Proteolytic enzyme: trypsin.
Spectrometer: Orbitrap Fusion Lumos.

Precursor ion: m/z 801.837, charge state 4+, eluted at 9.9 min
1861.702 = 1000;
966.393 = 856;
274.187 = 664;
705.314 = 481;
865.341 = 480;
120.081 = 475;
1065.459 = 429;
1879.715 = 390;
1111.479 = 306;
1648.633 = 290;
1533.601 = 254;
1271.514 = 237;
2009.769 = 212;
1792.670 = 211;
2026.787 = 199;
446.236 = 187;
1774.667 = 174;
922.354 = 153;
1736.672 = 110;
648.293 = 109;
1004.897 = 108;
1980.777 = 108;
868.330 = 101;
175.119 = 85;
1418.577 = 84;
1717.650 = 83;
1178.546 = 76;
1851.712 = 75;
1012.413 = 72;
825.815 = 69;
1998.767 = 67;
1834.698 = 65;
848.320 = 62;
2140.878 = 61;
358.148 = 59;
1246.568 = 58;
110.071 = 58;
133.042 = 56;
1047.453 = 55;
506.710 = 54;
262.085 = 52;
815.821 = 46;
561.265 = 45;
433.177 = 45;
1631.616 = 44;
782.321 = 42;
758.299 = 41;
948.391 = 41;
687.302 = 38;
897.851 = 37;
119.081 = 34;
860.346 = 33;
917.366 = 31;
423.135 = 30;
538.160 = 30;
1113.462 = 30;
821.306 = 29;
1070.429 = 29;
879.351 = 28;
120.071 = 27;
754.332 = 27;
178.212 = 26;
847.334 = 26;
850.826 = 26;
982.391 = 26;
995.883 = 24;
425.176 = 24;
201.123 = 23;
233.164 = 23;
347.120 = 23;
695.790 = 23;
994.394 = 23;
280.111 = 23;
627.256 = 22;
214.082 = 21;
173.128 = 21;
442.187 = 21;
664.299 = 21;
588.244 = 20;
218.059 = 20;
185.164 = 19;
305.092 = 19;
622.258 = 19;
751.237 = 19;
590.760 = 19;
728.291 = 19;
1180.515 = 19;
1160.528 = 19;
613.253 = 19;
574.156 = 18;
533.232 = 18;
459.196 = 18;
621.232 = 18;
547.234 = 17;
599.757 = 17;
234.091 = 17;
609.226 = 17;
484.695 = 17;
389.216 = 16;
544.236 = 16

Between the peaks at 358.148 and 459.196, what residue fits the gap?
For a gap of 101.048, the match is threonine (T), with residue mass 101.048.

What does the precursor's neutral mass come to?
Neutral mass = 4 × (m/z − 1.00728) = 3203.319 Da.

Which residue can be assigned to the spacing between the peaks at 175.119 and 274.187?
Delta = 99.068; match: valine (V) (residue mass 99.068).

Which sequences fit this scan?
1. YGHTEGHTEVC(cam)FDDSGSFIVTC(cam)GSDGDVR, 99%

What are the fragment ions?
{"1861.702": "b17-18", "966.393": "y9", "274.187": "y2", "705.314": "y7", "865.341": "y8", "120.081": "Imm-F", "1065.459": "y10", "1879.715": "b17", "1111.479": "b10", "1648.633": "b14", "1533.601": "b13", "1271.514": "b11", "1792.670": "b16", "2026.787": "b18", "446.236": "y4", "1774.667": "b16-18", "648.293": "y6", "1004.897": "b18-18(2+)", "868.330": "b15(2+)", "175.119": "y1", "1418.577": "b12", "1717.650": "b15-18", "1178.546": "y11", "1851.712": "a17", "1012.413": "b9", "848.320": "y8-17", "358.148": "b3", "110.071": "Imm-H", "133.042": "Imm-C(cam)", "1047.453": "y10-18", "506.710": "b9(2+)", "262.085": "internal TC(cam)", "815.821": "b14-18(2+)", "561.265": "y5", "433.177": "y8(2+)", "782.321": "b7", "758.299": "b13-18(2+)", "948.391": "y9-18", "687.302": "y7-18", "423.135": "internal C(cam)FD", "538.160": "internal C(cam)FDD", "1070.429": "b19(2+)", "847.334": "y8-18", "425.176": "internal GHTE", "201.123": "internal VT", "347.120": "internal DSGS", "994.394": "b9-18", "173.128": "internal VT-28", "442.187": "b8(2+)", "588.244": "b5", "218.059": "internal C(cam)G", "305.092": "internal C(cam)GS", "1160.528": "y11-18", "533.232": "y10(2+)", "459.196": "b4", "547.234": "b10-18(2+)", "234.091": "internal TC(cam)-28", "389.216": "y3", "544.236": "y5-17"}

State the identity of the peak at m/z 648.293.
m/z 648.293 is assigned as y6, that is, the last 6 residues (SDGDVR), charge 1+.

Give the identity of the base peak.
That's b17-18 at m/z 1861.702, in other words the first 17 residues (YGHTEGHTEVCFDDSGS), charge 1+ after loss of water.